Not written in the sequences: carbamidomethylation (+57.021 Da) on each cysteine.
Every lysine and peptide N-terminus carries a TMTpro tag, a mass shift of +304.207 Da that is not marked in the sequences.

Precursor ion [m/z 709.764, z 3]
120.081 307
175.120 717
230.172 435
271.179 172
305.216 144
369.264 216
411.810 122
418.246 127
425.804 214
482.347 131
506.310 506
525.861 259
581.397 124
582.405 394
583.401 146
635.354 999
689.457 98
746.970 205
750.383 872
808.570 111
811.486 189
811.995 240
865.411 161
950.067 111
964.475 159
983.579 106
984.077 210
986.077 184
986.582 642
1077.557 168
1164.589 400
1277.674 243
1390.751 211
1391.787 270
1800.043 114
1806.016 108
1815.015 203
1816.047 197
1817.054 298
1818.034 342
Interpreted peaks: y1 at 175.120; y4 at 506.310; y5 at 635.354; y6 at 750.383; y7 at 865.411; y8 at 964.475; y9 at 1077.557; y10 at 1164.589; y11 at 1277.674; y12 at 1390.751; b1++ at 369.264; b2++ at 425.804; b3++ at 482.347; b4++ at 525.861; b5++ at 582.405; b7++ at 689.457; b8++ at 746.970; b9++ at 811.486; y2-NH3 at 271.179; y3-NH3 at 418.246; imm(F) at 120.081; cleaved tag at 305.216; b9++ M+1 at 811.995
Candidates, best first:
  KLLSLVDDEAFIR, 0.99
Elemental formula: C85[13C]14H165N19[15N]4O27; Matched intensity: 66%; Cleavages seen: 10 of 12; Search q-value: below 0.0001; Protein: Glycogen phosphorylase, brain form (Pygb, Q8CI94); Residues: 521-533; Organism: Mus musculus; Residues the ladder does not order: A10-I12

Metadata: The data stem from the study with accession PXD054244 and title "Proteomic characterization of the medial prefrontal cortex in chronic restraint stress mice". Sample from Mus musculus. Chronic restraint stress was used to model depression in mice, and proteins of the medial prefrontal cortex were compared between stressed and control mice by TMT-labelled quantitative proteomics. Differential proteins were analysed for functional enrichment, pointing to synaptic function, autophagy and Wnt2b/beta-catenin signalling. Recorded for this sample: material: medial prefrontal cortex. The digest was prepared with trypsin. Mass spectrometer used: Orbitrap Fusion Lumos.